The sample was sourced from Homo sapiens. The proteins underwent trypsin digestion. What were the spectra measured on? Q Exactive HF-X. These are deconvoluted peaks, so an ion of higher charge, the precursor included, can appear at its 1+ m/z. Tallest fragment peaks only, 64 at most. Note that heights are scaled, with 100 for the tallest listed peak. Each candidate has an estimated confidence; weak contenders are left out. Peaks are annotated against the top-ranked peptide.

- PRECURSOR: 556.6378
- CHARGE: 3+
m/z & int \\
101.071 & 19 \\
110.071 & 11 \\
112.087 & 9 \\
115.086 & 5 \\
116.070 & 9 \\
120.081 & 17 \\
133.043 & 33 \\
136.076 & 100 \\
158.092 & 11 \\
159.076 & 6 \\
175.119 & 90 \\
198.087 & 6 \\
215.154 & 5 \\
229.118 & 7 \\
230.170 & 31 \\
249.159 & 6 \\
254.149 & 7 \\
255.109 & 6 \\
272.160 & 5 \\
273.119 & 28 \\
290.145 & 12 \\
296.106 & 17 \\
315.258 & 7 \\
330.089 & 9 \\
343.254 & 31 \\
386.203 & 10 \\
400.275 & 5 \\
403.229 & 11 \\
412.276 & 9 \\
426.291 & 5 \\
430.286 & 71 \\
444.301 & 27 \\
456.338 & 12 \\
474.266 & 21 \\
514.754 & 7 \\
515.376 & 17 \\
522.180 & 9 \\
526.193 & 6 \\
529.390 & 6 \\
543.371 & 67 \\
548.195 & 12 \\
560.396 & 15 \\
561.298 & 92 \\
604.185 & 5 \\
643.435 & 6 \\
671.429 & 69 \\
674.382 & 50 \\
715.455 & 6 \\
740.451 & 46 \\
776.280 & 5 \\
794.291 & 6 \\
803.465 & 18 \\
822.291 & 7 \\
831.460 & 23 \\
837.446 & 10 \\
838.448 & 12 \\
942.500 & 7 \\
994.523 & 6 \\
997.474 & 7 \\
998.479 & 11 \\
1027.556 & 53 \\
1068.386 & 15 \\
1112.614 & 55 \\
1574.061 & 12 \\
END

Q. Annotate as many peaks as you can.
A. y1 (175.119), y2 (290.145), y3 (403.229), y4 (474.266), y5 (561.298), y6 (674.382), y7 (837.446), y8 (997.474), b1 (343.254), b2 (430.286), b3 (543.371), b4 (671.429), b5 (831.460), b6 (994.523), y1-NH3 (158.092), y2-NH3 (273.119), y3-NH3 (386.203), b2-H2O (412.276), a1 (315.258), a3 (515.376), a4 (643.435), a5 (803.465), internal SA (159.076), internal LD (229.118), internal LSA-H2O (254.149), internal LSA (272.160), imm(Q) (101.071), imm(R-NH3) (112.087), imm(C(cam)) (133.043), imm(Y) (136.076), tag ion (230.170)

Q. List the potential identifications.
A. [TMT6plex]-LSIQC[Carbamidomethyl]YLSALDR (99%)

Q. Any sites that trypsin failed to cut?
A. Zero.